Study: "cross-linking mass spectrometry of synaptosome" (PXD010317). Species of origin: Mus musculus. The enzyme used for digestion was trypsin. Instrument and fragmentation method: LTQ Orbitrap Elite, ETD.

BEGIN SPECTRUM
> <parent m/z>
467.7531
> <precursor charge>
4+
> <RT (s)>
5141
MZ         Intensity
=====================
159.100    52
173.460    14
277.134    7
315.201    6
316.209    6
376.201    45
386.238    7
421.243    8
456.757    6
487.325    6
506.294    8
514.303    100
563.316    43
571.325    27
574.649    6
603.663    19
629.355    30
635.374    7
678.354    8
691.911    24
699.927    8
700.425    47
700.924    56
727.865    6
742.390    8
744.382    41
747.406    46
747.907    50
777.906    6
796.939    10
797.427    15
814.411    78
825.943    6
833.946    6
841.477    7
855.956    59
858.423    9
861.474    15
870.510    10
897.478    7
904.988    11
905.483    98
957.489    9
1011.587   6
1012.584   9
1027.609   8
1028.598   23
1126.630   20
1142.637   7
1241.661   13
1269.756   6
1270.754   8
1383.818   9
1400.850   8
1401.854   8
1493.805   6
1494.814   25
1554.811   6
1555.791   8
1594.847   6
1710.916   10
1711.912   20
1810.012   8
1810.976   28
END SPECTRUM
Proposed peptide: MAGVRPDNVAEVVAGARR
Match confidence: confident, 99%
Share of listed intensity explained: 46%; Cleavages seen: 11 of 17; From protein: Kelch repeat and BTB domain-containing protein 11 (Kbtbd11, Q8BNW9); Residues: 202-219; Residues whose order the peaks leave open: M1-G3, R5-P6, E11-V13, A14-G15
Ions assigned: 159.100 is z1, 315.201 is z2, 386.238 is z3, 841.477 is z8, 421.243 is z8^2, 456.757 is z9^2, 1011.587 is z10, 506.294 is z10^2, 563.316 is z11^2, 1493.805 is z14, 747.406 is z14^2, 796.939 is z15^2, 277.134 is c3, 376.201 is c4, 629.355 is c6, 744.382 is c7, 858.423 is c8, 957.489 is c9, 678.354 is c13^2, 742.390 is c15^2, 1554.811 is c16, 777.906 is c16^2, 1710.916 is c17, 855.956 is c17^2, 316.209 is z2+1, 1012.584 is z10+1, 1126.630 is z11+1, 1241.661 is z12+1, 1494.814 is z14+1, 747.907 is z14^2 iso1, 1711.912 is c17 iso1